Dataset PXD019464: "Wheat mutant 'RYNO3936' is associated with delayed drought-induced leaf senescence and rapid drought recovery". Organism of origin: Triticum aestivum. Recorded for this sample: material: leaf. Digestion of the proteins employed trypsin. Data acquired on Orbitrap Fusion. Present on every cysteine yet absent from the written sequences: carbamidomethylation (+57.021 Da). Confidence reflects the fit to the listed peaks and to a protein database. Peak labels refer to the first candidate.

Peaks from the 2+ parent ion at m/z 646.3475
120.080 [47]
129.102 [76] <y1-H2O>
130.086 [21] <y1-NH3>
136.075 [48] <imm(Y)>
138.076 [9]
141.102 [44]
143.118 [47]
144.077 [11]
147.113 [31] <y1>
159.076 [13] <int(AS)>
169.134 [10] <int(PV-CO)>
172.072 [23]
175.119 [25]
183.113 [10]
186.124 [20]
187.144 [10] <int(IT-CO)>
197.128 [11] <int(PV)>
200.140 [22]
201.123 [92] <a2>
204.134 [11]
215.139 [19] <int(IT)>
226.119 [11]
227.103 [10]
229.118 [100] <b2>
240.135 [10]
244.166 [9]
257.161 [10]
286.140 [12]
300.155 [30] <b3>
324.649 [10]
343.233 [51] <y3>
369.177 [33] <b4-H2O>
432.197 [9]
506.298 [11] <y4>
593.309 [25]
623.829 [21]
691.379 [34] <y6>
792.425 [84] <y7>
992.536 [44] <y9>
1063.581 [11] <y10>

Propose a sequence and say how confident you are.
DLASITGQYPVK 0.99

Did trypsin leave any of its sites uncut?
The peptide contains none.